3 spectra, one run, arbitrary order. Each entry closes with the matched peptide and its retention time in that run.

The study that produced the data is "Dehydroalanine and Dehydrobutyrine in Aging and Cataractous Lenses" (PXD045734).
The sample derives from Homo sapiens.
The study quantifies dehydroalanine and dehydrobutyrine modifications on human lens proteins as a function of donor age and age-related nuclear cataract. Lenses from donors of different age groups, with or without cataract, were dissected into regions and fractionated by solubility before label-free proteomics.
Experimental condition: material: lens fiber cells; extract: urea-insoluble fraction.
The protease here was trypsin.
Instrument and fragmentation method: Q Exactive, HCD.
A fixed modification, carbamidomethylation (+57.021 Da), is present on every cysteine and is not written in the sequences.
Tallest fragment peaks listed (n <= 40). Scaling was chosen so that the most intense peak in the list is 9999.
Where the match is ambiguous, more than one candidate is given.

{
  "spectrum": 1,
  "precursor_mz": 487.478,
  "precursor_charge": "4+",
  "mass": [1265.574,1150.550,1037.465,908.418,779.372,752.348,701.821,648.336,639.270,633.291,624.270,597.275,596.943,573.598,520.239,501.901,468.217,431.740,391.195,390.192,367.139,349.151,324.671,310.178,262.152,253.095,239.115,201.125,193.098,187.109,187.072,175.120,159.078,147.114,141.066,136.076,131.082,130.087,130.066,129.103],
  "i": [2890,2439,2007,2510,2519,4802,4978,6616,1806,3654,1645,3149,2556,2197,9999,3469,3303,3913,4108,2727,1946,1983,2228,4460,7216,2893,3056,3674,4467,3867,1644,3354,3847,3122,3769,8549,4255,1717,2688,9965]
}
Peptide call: GTADVTHDLQ[Deamidated]EMKEESR, 99%
Fragment annotation: a2 = 131.082, b2-H2O = 141.066, b2 = 159.078, y1 = 175.120, AD internal = 187.072, VT internal = 201.125, TH internal = 239.115, HD internal = 253.095, y2 = 262.152, y5²⁺ = 324.671, y6²⁺ = 390.192, y3 = 391.195, y11³⁺ = 468.217, y12³⁺ = 501.901, y4 = 520.239, y15³⁺ = 596.943, y15³⁺ M+1 = 597.275, y10²⁺ = 633.291, y5 = 648.336, y11²⁺ = 701.821, y12²⁺ = 752.348, y6 = 779.372, y7 = 908.418, y8 = 1037.465, y9 = 1150.550, y10 = 1265.574
Eluted at 30.3 min

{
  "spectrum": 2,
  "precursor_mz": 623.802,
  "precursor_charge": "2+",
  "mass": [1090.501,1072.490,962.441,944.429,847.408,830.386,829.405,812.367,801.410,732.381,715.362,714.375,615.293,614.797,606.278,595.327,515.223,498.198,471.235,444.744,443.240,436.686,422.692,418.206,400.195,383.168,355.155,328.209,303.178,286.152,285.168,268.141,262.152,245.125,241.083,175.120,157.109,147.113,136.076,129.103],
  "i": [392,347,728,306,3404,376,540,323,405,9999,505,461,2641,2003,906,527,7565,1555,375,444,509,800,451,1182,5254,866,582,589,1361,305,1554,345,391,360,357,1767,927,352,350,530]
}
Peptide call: RQDDHGYISR, 99%
Fragment annotation: Y immonium = 136.076, y1-H2O = 157.109, y1 = 175.120, y2-NH3 = 245.125, y2 = 262.152, b2-NH3 = 268.141, b2 = 285.168, b6²⁺ = 355.155, b3-NH3 = 383.168, b3 = 400.195, b7²⁺ = 436.686, HGYI internal = 471.235, b4-NH3 = 498.198, b4 = 515.223, y5 = 595.327, precursor-H2O²⁺ = 614.797, precursor-NH3²⁺ = 615.293, y6-H2O = 714.375, y6-NH3 = 715.362, y6 = 732.381, y7-H2O = 829.405, y7-NH3 = 830.386, y7 = 847.408, y8-H2O = 944.429, y8 = 962.441, b9 = 1072.490, y9 = 1090.501
Eluted at 14.9 min

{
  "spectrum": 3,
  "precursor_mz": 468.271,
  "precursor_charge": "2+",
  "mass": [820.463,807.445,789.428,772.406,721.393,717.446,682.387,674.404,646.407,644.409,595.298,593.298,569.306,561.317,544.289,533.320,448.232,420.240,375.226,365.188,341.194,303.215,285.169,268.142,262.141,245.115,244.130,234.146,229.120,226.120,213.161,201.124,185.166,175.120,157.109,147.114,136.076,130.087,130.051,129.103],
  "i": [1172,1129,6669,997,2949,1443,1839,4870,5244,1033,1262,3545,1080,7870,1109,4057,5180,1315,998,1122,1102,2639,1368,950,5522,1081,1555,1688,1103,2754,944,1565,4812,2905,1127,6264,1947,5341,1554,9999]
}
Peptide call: RQYLLDK, 99%
Fragment annotation: y1-H2O = 129.103, y1-NH3 = 130.087, Y immonium = 136.076, y1 = 147.114, LD-CO internal = 201.124, LD internal = 229.120, y2-H2O = 244.130, y2-NH3 = 245.115, y2 = 262.141, b2-NH3 = 268.142, b2 = 285.169, y3 = 375.226, a3 = 420.240, b3 = 448.232, a4 = 533.320, b4-NH3 = 544.289, b4 = 561.317, a5 = 646.407, b5 = 674.404, b6-NH3 = 772.406, b6 = 789.428
Eluted at 22.1 min